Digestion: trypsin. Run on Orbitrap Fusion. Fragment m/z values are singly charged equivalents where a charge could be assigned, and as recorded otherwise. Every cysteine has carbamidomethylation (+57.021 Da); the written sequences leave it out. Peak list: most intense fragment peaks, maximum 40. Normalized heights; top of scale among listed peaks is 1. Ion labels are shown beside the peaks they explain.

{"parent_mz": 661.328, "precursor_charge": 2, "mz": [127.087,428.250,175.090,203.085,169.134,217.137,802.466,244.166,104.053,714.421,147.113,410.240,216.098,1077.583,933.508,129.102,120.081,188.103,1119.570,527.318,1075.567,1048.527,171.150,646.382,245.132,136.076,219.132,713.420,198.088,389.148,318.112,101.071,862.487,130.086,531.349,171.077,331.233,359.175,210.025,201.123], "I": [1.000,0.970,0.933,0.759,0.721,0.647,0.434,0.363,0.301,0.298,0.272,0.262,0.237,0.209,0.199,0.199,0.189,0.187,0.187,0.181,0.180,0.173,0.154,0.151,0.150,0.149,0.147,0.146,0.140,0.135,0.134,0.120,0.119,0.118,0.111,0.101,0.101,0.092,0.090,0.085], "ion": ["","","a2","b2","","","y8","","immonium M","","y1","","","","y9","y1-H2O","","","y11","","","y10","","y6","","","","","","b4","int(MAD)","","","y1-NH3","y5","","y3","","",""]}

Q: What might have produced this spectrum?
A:
1. AMADMGVDSIAIK	high, 99%

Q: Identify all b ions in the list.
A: b2 and b4.

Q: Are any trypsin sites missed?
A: No site was missed.